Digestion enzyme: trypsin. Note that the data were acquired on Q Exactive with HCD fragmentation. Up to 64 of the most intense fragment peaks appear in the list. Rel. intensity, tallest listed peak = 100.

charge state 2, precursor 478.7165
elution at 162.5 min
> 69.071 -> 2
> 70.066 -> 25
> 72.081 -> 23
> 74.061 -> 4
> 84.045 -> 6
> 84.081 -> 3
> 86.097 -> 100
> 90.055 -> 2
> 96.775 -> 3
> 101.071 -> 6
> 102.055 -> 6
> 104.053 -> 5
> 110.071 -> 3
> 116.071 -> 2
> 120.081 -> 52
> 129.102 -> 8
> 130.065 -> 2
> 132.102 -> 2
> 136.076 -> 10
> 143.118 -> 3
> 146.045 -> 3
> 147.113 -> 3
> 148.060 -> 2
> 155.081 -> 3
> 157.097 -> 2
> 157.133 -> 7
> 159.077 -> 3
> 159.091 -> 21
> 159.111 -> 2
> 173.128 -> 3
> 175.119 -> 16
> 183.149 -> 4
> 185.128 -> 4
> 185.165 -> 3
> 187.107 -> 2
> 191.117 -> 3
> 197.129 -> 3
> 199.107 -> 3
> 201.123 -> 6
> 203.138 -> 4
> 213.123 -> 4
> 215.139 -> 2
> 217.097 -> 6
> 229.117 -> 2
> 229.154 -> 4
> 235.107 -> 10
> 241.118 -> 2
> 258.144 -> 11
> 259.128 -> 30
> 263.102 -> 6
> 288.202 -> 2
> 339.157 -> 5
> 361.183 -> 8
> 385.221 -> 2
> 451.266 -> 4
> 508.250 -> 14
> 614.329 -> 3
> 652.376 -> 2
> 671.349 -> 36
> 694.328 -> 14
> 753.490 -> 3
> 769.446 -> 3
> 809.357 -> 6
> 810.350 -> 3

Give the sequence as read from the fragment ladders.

The precursor has m/z 478.7165 and charge 2+, which gives a neutral mass of 955.418 Da.

Reading the y ions from the C-terminus, with water plus a proton (19.018) as the start:
y1 175.119: +156.101 = R
y? 361.183: +186.064 = a mass that would fit W, or A + D, or E + G
y? 508.250: +147.067 = F
y? 694.328: +186.078 = W
y? 809.357: +115.029 = D
Subtracting the last y ion from MH+: 147.07 = F

That gives FDWF<gap 186.064>R; these steps do not settle the rest.

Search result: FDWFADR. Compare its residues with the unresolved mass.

Gap 186.064 -> AD (186.064)
Peptide mass: 955.419 Da (calculated).

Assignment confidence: very strong, 98%
Annotated peaks:
  120.081 imm(F)
  159.091 imm(W)
  175.119 y1
  235.107 a2
  263.102 b2
  339.157 y5-NH3(2+)
  361.183 y3
  508.250 y4
  694.328 y5
  809.357 y6